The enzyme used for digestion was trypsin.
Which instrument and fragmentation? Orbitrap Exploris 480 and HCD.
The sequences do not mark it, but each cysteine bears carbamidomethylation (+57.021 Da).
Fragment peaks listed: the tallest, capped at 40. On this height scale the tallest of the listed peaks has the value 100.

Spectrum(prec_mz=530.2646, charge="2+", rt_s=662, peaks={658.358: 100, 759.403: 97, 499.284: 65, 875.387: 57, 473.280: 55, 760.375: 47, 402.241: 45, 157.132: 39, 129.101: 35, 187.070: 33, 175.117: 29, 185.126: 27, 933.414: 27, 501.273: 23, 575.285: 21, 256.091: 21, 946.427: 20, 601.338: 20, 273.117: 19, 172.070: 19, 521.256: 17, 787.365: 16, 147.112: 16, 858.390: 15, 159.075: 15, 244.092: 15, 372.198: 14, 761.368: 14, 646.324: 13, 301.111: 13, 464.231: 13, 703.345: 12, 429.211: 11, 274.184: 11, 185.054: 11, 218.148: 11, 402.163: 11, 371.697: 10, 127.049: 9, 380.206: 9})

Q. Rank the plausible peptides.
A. GGGETGQAGAVR, probability 0.99

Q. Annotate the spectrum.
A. 175.117 -> y1 | 274.184 -> y2 | 402.241 -> y4 | 473.280 -> y5 | 601.338 -> y6 | 658.358 -> y7 | 759.403 -> y8 | 380.206 -> y8++ | 172.070 -> b3 | 301.111 -> b4 | 402.163 -> b5 | 371.697 -> y8-NH3++ | 464.231 -> y10-H2O++ | 273.117 -> a4 | 521.256 -> precursor-H2O++ | 159.075 -> TG internal | 187.070 -> GE internal | 244.092 -> GGE internal

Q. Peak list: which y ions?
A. y1, y2, y4, y5, y6, y7 and y8.

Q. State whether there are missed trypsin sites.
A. None were missed.

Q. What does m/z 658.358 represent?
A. The ion at m/z 658.358 is y7, corresponding to the last 7 residues (GQAGAVR), charge 1+.

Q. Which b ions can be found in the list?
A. b3, b4 and b5.